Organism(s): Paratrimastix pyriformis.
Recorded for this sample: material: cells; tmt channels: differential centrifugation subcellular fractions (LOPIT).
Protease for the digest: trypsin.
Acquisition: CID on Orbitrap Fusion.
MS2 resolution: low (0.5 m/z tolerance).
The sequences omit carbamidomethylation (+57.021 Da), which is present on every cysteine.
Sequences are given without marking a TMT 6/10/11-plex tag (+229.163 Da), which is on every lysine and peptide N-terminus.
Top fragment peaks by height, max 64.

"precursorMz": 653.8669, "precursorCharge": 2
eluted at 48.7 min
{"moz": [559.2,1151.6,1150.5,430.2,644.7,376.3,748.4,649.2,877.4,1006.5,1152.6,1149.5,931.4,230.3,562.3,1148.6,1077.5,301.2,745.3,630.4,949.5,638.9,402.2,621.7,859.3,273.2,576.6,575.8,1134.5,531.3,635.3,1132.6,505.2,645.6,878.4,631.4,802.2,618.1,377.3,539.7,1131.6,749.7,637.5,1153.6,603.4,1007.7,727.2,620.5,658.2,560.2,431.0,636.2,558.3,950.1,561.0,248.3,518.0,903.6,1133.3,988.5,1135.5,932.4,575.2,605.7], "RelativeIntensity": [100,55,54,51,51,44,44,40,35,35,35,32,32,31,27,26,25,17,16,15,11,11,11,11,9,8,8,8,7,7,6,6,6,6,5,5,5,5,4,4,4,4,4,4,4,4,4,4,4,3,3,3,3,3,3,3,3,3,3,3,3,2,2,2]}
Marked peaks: y1 376.3; y2 505.2; y3 562.3; y4 649.2; y5 748.4; y6 877.4; y7 1006.5; b1 301.2; b2 430.2; b3 559.2; b4 658.2; b5 745.3; b6 802.2; b7 931.4; y6-18 859.3; y7-18 988.5; b5-18 727.2; a1 273.2; a2 402.2; a3 531.3; a4 630.4; prec-18^2+ 644.7; y1 iso1 377.3; b2 iso1 431.0; b3 iso1 560.2; y6 iso1 878.4; b7 iso1 932.4
Peptide: AEEVSGEK
Match probability: 0.99
Runners-up: -
Mods: only the fixed ones
Elemental formula: C50[13C]8H97N11[15N]2O20
Monoisotopic mass: 1305.7182 Da
Backbone bonds with an ion: 7 of 7
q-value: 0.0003
From protein: 14-3-3 protein epsilon (PAPYR_2795, A0ABQ8UP39)